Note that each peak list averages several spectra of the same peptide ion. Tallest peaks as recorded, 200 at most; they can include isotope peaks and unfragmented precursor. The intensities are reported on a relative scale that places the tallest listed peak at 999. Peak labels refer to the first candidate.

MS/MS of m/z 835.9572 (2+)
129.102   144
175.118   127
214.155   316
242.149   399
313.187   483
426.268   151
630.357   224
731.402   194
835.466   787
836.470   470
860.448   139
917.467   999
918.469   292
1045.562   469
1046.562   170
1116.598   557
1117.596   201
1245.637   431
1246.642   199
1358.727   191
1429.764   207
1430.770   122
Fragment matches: 175.118 y1 +R, 630.357 y6, 731.402 y7 +T, 860.448 y8 +E, 917.467 y9 +G, 1045.562 y10 +K, 1116.598 y11 +A, 1245.637 y12 +E, 1358.727 y13 +L, 1429.764 y14 +A, 242.149 b2 +QL, 313.187 b3 +A, 426.268 b4 +L, 214.155 a2, 918.469 y9+i, 1046.562 y10+i, 1117.596 y11+i, 1246.642 y12+i, 1430.770 y14+i
Interpretation: QLALEAKGETPSAVTR 98%
Modifications: none | Elemental formula: C71H123N21O25 | Share of listed intensity explained: 81% | Source protein: Chemotaxis protein CheA (cheA, P07363) | Organism: Escherichia coli | Order not shown by the fragments: Q1-L2, P11-T15

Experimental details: Species sampled: Escherichia coli. Fragmentation used: HCD.